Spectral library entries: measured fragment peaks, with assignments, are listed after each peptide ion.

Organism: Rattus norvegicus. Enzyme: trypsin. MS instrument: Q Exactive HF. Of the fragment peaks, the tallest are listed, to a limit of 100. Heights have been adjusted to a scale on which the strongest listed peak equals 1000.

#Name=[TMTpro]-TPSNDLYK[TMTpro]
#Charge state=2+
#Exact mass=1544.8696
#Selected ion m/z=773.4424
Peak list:
[110.071, 73]
[136.076, 36] = imm Y
[138.055, 12]
[173.150, 14]
[175.119, 18]
[178.166, 11]
[179.170, 15]
[230.170, 138]
[232.177, 36]
[233.180, 64]
[248.194, 17]
[305.215, 139] = cleaved tag
[323.225, 85]
[362.236, 87]
[362.272, 27]
[378.267, 94] = a(1)
[388.253, 29]
[388.288, 45]
[405.259, 14]
[406.262, 464] = b(1)
[414.162, 52] = int PSND
[433.273, 10]
[451.320, 257] = y(1)
[499.251, 18]
[527.246, 29] = int PSNDL
[548.373, 15]
[566.332, 10]
[590.347, 29] = b(3)
[614.383, 186] = y(2)
[621.339, 10]
[662.316, 18]
[690.309, 27] = int PSNDLY
[704.390, 38] = b(4)
[727.468, 208] = y(3)
[764.438, 58] = p-H2O++
[764.930, 37] = p-NH3++
[801.409, 10] = b(5)-H2O
[819.417, 243] = b(5)
[836.414, 19]
[842.494, 68] = y(4)
[901.509, 17]
[904.508, 21] = a(6)
[908.448, 18]
[911.458, 33]
[932.502, 134] = b(6)
[956.538, 53] = y(5)
[967.486, 11]
[979.484, 30]
[980.486, 72]
[983.499, 55]
[985.502, 67]
[1043.569, 42] = y(6)
[1067.570, 34] = a(7)
[1080.537, 13]
[1084.546, 18]
[1095.565, 108] = b(7)
[1112.596, 11]
[1113.582, 27]
[1122.613, 29] = y(7)-H2O
[1123.600, 20] = y(7)-NH3
[1140.623, 610] = y(7)
[1151.728, 13]
[1152.566, 16]
[1160.588, 25]
[1237.562, 19]
[1241.672, 63]
[1313.707, 32]
[1316.717, 55]
[1340.717, 28]
[1345.734, 22]
[1355.720, 12]
[1366.736, 14]
[1367.722, 66]
[1371.738, 131]
[1384.740, 617]
[1388.753, 173]
[1389.756, 545]
[1390.167, 11]
[1417.752, 19]
[1501.852, 33]
[1545.877, 1000] = p
$$$$
Probability correct: 99%

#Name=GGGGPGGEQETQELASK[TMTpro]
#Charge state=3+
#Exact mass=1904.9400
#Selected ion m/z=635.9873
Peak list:
[110.071, 72]
[115.050, 23] = b(2)
[119.082, 28]
[157.134, 40] = int LA-CO
[159.076, 24] = int AS
[172.072, 34] = b(3)
[175.119, 23]
[184.072, 26]
[185.128, 28] = int LA
[195.077, 23]
[197.128, 21]
[199.108, 36]
[201.098, 49] = a(4)
[212.103, 55] = int GGP
[213.087, 37]
[215.139, 41] = int EL-CO
[227.103, 31]
[229.093, 78] = b(4)
[230.114, 89] = int TQ
[230.170, 96]
[233.180, 26]
[240.098, 44] = int EQ-H2O
[240.134, 36]
[241.082, 72]
[243.134, 21] = int EL
[245.077, 26]
[258.109, 123] = int EQ
[269.680, 33] = y(2)++
[305.215, 102] = cleaved tag
[323.225, 79]
[324.119, 24]
[326.146, 48] = b(5)
[341.146, 114] = int PGGE
[342.130, 107]
[359.156, 70] = int QET
[365.157, 36] = b(6)-H2O
[383.168, 72] = b(6)
[388.288, 51]
[398.167, 26]
[422.179, 46] = b(7)-H2O
[440.189, 53] = b(7)
[450.318, 23]
[451.320, 478] = y(1)
[452.177, 22]
[453.161, 22]
[469.204, 64] = int PGGEQ
[470.187, 24]
[471.172, 32]
[494.200, 25]
[520.342, 35] = y(2)-H2O
[537.350, 53]
[538.352, 1000] = y(2)
[548.337, 24]
[551.221, 99] = b(8)-H2O
[566.347, 41]
[569.232, 70] = b(8)
[579.830, 24]
[591.379, 120] = y(3)-H2O
[598.247, 71] = int PGGEQE
[608.387, 41]
[609.390, 805] = y(3)
[655.266, 33]
[663.401, 245]
[679.280, 45] = b(9)-H2O
[680.263, 21] = b(9)-NH3
[681.285, 38]
[697.292, 80] = b(9)
[699.296, 32]
[704.464, 31] = y(4)-H2O
[722.474, 175] = y(4)
[763.444, 28]
[808.322, 96] = b(10)-H2O
[826.333, 150] = b(10)
[827.349, 53]
[833.506, 35] = y(5)-H2O
[851.517, 81] = y(5)
[891.360, 31]
[892.345, 23]
[895.586, 46]
[909.369, 228] = b(11)-H2O
[923.581, 242]
[927.381, 122] = b(11)
[956.396, 115]
[1013.417, 24]
[1020.400, 23]
[1037.429, 76] = b(12)-H2O
[1038.419, 33] = b(12)-NH3
[1055.440, 116] = b(12)
[1086.612, 28]
[1149.446, 51]
[1149.677, 36]
[1166.472, 89] = b(13)-H2O
[1184.483, 233] = b(13)
[1264.704, 124]
[1365.752, 34]
[1393.746, 231]
[1492.818, 33]
[1747.839, 30]
[1749.969, 30]
[1904.952, 39]
$$$$
Probability correct: 99%

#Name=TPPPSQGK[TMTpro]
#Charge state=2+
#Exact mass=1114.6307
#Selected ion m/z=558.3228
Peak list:
[153.102, 23]
[155.081, 19]
[157.097, 11] = int PS-CO
[167.117, 18] = int PP-CO
[171.112, 345] = a(2)
[181.097, 12] = b(2)-H2O
[185.092, 16] = int PS
[195.112, 28] = int PP
[199.107, 131] = b(2)
[216.097, 13] = int SQ
[230.170, 18]
[234.123, 13]
[252.134, 10]
[278.149, 42] = b(3)-H2O
[282.145, 11] = int PPS
[295.139, 15]
[296.160, 48] = b(3)
[305.214, 12] = cleaved tag
[309.698, 11]
[318.703, 11]
[388.287, 10]
[402.232, 11] = y(5)-NH3++
[410.203, 16] = int PPSQ
[451.319, 35] = y(1)
[485.234, 12]
[508.340, 148] = y(2)
[619.372, 27] = y(3)-NH3
[636.399, 58] = y(3)
[688.371, 13]
[705.420, 13] = y(4)-H2O
[723.430, 137] = y(4)
[733.415, 10]
[757.398, 51]
[760.410, 11]
[761.414, 25]
[762.417, 48]
[763.417, 65]
[802.473, 10] = y(5)-H2O
[820.483, 405] = y(5)
[859.468, 11]
[860.469, 15]
[899.525, 13] = y(6)-H2O
[917.535, 1000] = y(6)
[960.516, 11]
[1014.588, 144] = y(7)
$$$$
Probability correct: 99%

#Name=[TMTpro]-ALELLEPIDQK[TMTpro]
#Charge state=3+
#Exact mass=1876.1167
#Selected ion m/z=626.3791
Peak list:
[110.071, 100]
[120.081, 118]
[136.076, 70]
[143.118, 38]
[145.061, 41]
[159.092, 34]
[162.087, 36]
[171.113, 27]
[175.119, 120]
[183.149, 363] = int PI-CO
[186.087, 44]
[197.129, 23]
[199.181, 23]
[201.124, 24] = int ID-CO
[203.066, 36]
[209.092, 21]
[211.144, 90] = int PI
[212.103, 72]
[229.118, 46] = int ID
[230.170, 81]
[233.181, 34]
[242.077, 20]
[242.150, 22]
[243.134, 51] = int LE
[244.093, 20] = int DQ
[273.120, 73]
[281.185, 23]
[305.215, 119] = cleaved tag
[311.173, 31]
[323.225, 53]
[326.113, 48]
[326.171, 118] = int PID
[348.257, 80] = a(1)
[370.136, 18]
[376.252, 116] = b(1)
[376.286, 24]
[380.193, 20]
[388.147, 35]
[388.289, 76]
[390.198, 28]
[404.283, 132]
[427.160, 36]
[437.200, 22]
[440.283, 413]
[445.272, 23]
[450.317, 23]
[451.320, 446] = y(1)
[454.229, 24] = int PIDQ
[456.209, 18]
[489.336, 121] = b(2)
[501.231, 23]
[522.357, 30]
[548.374, 54]
[553.295, 37]
[562.352, 111] = y(2)-NH3
[579.379, 220] = y(2)
[581.362, 78]
[590.384, 39] = a(3)
[602.385, 82]
[607.357, 30]
[609.357, 32]
[610.389, 31]
[617.377, 37]
[618.379, 760] = b(3)
[638.384, 232]
[655.273, 33]
[660.423, 26]
[676.398, 22] = y(3)-H2O
[677.378, 55] = y(3)-NH3
[693.402, 26]
[694.407, 571] = y(3)
[696.389, 90]
[703.469, 65] = a(4)
[723.473, 40]
[730.460, 50]
[731.463, 1000] = b(4)
[751.468, 119]
[754.424, 38]
[807.492, 129] = y(4)
[809.474, 19]
[813.482, 22]
[816.552, 33] = a(5)
[825.465, 27]
[844.547, 347] = b(5)
[861.501, 35]
[866.495, 71]
[904.543, 515] = y(5)
[945.596, 46] = a(6)
[954.509, 26]
[963.422, 52]
[973.590, 414] = b(6)
[991.539, 65]
[1015.575, 28] = y(6)-H2O
[1033.582, 22] = y(6)
[1083.548, 22]
[1091.625, 23]
[1251.757, 51]
[1596.919, 21]
[2340.252, 25]
[2345.272, 18]
$$$$
Probability correct: 99%